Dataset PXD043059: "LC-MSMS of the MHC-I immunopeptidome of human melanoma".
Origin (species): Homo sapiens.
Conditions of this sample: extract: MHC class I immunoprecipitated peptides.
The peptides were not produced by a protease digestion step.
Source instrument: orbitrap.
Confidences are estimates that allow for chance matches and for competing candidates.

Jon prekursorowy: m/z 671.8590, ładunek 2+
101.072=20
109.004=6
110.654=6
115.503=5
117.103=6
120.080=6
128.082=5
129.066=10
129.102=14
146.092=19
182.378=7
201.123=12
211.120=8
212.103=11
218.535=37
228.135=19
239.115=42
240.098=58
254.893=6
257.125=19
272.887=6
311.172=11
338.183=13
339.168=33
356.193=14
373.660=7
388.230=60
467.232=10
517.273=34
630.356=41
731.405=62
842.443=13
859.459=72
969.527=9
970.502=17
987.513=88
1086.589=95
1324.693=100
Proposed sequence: QQVQQTLEARAA, 0.99
Formula: C55H95N19O20
Calculated monoisotopic mass: 1341.7001 Da
Mass error: +2.5 ppm
Explained intensity: 70%
From protein: RNA-binding protein 42 (RBM42, Q9BTD8)
Residues: 93-104
Ions assigned:
1086.589	y10
987.513	y9
859.459	y8
731.405	y7
388.230	y4
240.098	b2-17
239.115	b2-18
630.356	y6
517.273	y5
339.168	b3-17
101.072	a1
228.135	internal-QV
257.125	b2
970.502	y9-17
356.193	b3
338.183	b3-18
842.443	y8-17